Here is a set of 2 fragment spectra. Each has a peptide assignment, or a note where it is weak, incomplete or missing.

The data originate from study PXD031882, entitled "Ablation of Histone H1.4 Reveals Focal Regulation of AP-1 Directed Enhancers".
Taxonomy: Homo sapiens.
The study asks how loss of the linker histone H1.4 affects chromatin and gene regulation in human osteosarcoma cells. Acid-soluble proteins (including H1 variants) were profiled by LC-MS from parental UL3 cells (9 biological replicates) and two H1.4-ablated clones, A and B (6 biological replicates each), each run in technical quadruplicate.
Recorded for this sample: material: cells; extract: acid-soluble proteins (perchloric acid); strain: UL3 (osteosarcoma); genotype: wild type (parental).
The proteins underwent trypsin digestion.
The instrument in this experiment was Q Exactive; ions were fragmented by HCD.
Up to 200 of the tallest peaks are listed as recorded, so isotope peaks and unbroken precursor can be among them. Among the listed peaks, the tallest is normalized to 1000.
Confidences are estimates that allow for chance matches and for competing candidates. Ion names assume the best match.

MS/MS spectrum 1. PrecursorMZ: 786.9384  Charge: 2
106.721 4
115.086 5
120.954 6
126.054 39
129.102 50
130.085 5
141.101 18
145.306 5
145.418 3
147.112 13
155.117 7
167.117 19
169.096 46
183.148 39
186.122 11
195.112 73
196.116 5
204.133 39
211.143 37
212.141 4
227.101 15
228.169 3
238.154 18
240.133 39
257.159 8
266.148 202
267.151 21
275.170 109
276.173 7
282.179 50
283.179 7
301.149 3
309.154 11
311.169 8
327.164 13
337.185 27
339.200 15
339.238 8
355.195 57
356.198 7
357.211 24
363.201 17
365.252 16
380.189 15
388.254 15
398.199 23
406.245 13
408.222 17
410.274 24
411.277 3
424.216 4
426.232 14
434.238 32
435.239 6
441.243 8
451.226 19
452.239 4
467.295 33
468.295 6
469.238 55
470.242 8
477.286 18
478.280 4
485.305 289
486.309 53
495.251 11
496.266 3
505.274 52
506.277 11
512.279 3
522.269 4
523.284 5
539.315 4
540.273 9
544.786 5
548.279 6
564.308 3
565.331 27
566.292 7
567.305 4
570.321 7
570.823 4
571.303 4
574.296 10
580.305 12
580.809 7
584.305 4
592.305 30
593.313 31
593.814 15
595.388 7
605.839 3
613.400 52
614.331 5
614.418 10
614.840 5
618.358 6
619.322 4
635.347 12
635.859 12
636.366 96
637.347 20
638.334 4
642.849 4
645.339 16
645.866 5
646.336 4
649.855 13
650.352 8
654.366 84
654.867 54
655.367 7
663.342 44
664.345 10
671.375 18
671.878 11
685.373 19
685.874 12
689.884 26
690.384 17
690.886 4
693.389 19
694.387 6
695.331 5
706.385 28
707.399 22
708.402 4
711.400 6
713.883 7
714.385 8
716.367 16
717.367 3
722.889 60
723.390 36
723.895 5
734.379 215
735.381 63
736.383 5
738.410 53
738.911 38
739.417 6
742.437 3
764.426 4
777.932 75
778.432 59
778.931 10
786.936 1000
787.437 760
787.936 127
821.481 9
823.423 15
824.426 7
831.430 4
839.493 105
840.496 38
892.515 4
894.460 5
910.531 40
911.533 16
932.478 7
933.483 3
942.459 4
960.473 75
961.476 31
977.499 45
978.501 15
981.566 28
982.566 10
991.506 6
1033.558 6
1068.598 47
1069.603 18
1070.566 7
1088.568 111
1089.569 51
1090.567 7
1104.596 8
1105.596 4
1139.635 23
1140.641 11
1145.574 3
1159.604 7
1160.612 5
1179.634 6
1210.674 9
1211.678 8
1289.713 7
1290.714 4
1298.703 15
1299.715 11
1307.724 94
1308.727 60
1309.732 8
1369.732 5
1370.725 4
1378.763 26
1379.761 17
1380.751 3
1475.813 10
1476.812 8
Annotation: 129.102 -> y1-H2O, 130.085 -> y1-NH3, 141.101 -> int(PA-CO), 147.112 -> y1, 167.117 -> a2, 169.096 -> int(PA), 183.148 -> int(PL-CO), 186.122 -> y2-H2O, 195.112 -> b2, 196.116 -> b2 13C, 204.133 -> y2, 211.143 -> int(PL), 227.101 -> int(PE), 238.154 -> a3, 240.133 -> int(APA), 257.159 -> y3-H2O, 266.148 -> b3, 267.151 -> b3 13C, 275.170 -> y3, 276.173 -> y3 13C, 282.179 -> int(PLA), 301.149 -> int(AASA), 311.169 -> int(APAA), 327.164 -> int(PAAS), 337.185 -> int(PAPA), 339.200 -> int(PLAG), 339.238 -> int(KPL), 355.195 -> int(PEK), 356.198 -> int(PEK) 13C, 363.201 -> b4, 388.254 -> y4, 398.199 -> int(PAASA), 406.245 -> a5, 408.222 -> int(PAPAA), 410.274 -> int(KPLA), 411.277 -> int(KPLA) 13C, 426.232 -> int(APEK), 434.238 -> b5, 435.239 -> b5 13C, 469.238 -> int(PAASAA), 470.242 -> int(PAASAA) 13C, 485.305 -> y5, 486.309 -> y5 13C, 495.251 -> int(PAPAAS), 505.274 -> b6, 506.277 -> b6 13C, 544.786 -> b12(2+), 564.308 -> a7, 565.331 -> int(PEKPL), 570.321 -> y12(2+), 570.823 -> y12(2+) 13C, 574.296 -> b7-H2O, 584.305 -> b13-H2O(2+), 592.305 -> b7, 593.313 -> b13(2+), 593.814 -> b13(2+) 13C, 605.839 -> y13(2+), 613.400 -> y6, 635.347 -> a8, 636.366 -> int(PEKPLA), 649.855 -> b14(2+), 650.352 -> b14(2+) 13C, 654.366 -> y14(2+), 654.867 -> y14(2+) 13C, 655.367 -> y14(2+) 13C2, 663.342 -> b8, 664.345 -> b8 13C, 685.373 -> b15(2+), 685.874 -> b15(2+) 13C, 689.884 -> y15(2+), 690.384 -> y15(2+) 13C, 690.886 -> y15(2+) 13C2, 706.385 -> a9, 713.883 -> b16(2+), 714.385 -> b16(2+) 13C, 716.367 -> b9-H2O, 717.367 -> b9-H2O 13C, 734.379 -> b9, 735.381 -> b9 13C, 736.383 -> b9 13C2, 738.410 -> y16(2+), 738.911 -> y16(2+) 13C, 739.417 -> y16(2+) 13C2, 742.437 -> y7, 777.932 -> precursor-H2O(2+), 778.432 -> precursor-H2O(2+) 13C, 778.931 -> precursor-H2O(2+) 13C2, 786.936 -> precursor(2+), 787.437 -> precursor(2+) 13C, 787.936 -> precursor(2+) 13C2, 821.481 -> y8-H2O, 831.430 -> b10, 839.493 -> y8, 840.496 -> y8 13C, 892.515 -> y9-H2O, 910.531 -> y9, 911.533 -> y9 13C, 932.478 -> a11, 933.483 -> a11 13C, 942.459 -> b11-H2O, 960.473 -> b11, 961.476 -> b11 13C, 981.566 -> y10, 982.566 -> y10 13C, 1068.598 -> y11, 1069.603 -> y11 13C, 1070.566 -> b12-H2O, 1088.568 -> b12, 1089.569 -> b12 13C, 1090.567 -> b12 13C2, 1139.635 -> y12, 1140.641 -> y12 13C, 1210.674 -> y13, 1211.678 -> y13 13C, 1289.713 -> y14-H2O, 1290.714 -> y14-H2O 13C, 1298.703 -> b14, 1299.715 -> b14 13C, 1307.724 -> y14, 1308.727 -> y14 13C, 1309.732 -> y14 13C2, 1369.732 -> b15, 1370.725 -> b15 13C, 1378.763 -> y15, 1379.761 -> y15 13C, 1475.813 -> y16, 1476.812 -> y16 13C
Peptide call: PPAPAASAAPEKPLAGK
Estimated probability: 0.99
Bond coverage: 16 of 16

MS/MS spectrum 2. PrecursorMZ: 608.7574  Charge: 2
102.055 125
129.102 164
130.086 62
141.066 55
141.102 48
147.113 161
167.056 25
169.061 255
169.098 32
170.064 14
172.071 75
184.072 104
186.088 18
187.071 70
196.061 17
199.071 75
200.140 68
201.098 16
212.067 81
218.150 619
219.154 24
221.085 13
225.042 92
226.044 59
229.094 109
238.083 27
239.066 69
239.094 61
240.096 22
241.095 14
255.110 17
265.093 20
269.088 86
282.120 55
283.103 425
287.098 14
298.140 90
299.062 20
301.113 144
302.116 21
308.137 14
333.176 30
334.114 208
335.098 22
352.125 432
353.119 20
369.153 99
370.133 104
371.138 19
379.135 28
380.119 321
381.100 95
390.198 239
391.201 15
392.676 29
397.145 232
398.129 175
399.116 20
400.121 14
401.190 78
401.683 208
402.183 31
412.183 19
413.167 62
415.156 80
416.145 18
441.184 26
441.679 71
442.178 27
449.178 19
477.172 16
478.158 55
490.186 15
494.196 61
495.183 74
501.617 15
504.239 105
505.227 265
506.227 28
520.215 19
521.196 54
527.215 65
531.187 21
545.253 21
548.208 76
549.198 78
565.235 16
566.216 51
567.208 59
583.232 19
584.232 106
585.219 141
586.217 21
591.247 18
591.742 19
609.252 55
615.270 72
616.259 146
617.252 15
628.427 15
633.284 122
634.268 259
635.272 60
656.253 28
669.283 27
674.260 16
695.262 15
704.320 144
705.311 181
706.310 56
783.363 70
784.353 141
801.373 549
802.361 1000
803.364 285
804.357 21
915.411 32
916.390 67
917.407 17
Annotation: 102.055 -> a1, 129.102 -> y1-H2O, 130.086 -> y1-NH3, 141.102 -> int(PA-CO), 147.113 -> y1, 169.061 -> b2-H2O, 169.098 -> int(PA), 170.064 -> b2-H2O 13C, 172.071 -> int(GN), 187.071 -> b2, 200.140 -> y2-H2O, 218.150 -> y2, 219.154 -> y2 13C, 283.103 -> b3-H2O, 287.098 -> int(GNN[Deamidated]), 298.140 -> int(PAE), 301.113 -> b3, 302.116 -> b3 13C, 308.137 -> y6-H2O(2+), 333.176 -> y3, 390.198 -> y4, 391.201 -> y4 13C, 392.676 -> y8-NH3(2+), 398.129 -> b4-H2O, 399.116 -> b4-NH3, 401.190 -> y8(2+), 412.183 -> int(PAEN), 413.167 -> int(N[Deamidated]PAE), 416.145 -> b4, 495.183 -> b5-H2O, 504.239 -> y5, 566.216 -> b6-H2O, 567.208 -> b6-NH3, 584.232 -> b6, 615.270 -> y6-H2O, 616.259 -> y6-NH3, 633.284 -> y6, 695.262 -> b7-H2O, 704.320 -> y7, 783.363 -> y8-H2O, 784.353 -> y8-NH3, 801.373 -> y8
Peptide call: EGNN[Deamidated]PAENGDAK
Estimated probability: 0.60
Next best: EGNNPAEN[Deamidated]GDAK 0.40